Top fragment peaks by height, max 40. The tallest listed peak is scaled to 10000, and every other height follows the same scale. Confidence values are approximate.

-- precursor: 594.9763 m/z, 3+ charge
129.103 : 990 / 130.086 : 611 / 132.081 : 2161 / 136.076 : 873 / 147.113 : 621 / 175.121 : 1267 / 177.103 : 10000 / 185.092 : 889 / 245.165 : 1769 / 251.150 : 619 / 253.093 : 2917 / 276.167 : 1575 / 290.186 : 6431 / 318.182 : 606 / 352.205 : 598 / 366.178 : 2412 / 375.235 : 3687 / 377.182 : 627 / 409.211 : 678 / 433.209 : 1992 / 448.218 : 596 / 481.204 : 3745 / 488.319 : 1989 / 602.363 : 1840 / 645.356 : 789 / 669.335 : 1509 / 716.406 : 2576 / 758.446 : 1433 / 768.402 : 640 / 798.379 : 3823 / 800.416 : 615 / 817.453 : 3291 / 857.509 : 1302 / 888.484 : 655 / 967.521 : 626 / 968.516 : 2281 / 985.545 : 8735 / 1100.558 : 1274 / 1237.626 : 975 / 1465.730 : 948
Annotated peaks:
175.121 y1
276.167 y2
375.235 y3
488.319 y4
602.363 y5
716.406 y6
817.453 y7
888.484 y8
985.545 y9
1237.626 y11
1465.730 y13
318.182 b2
433.209 b3
798.379 b6
448.218 b7^2+
968.516 y9-NH3
177.103 a1
290.186 a2
251.150 internal-LH
253.093 internal-HD
366.178 internal-DLH
481.204 internal-DLHD
Peptide call: [+57.0215]-FIDLHDPATNNLVTR
Confidence: leaning, 75%
Lower-ranked matches: none in contention
Neutral mass: 1781.907 Da

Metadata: Material from Verticillium dahliae JR2 was analysed. Recorded for this sample: strain: JR2; material: mycelium; medium: simulated xylem medium; time: 2 days; extract: GFP pull-down eluate. Enzyme used for proteolysis: trypsin. Source instrument: Q Exactive HF. Multiply charged fragments may be listed at their singly charged m/z, since the data were charge-deconvoluted.